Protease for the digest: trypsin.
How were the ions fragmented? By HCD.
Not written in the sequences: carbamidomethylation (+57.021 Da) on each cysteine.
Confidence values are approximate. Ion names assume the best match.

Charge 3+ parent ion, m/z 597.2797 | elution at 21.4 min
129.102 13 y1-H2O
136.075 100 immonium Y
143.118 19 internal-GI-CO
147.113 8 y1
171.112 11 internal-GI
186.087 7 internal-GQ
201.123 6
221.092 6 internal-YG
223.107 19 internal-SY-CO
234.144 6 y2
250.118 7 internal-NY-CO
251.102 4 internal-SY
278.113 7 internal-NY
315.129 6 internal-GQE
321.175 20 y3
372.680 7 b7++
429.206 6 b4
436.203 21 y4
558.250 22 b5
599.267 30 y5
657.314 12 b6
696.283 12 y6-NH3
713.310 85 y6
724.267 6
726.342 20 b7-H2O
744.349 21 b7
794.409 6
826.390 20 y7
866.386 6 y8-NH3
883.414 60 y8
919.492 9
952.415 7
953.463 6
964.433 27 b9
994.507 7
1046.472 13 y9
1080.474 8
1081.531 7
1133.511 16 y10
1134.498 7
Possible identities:
  DKGQEVSYGINYDSSK | 99%
Elemental formula: C76H116N20O30; Calculated mass: 1788.8166 Da; Precursor error: +0.4 ppm; Intensity explained: 90%; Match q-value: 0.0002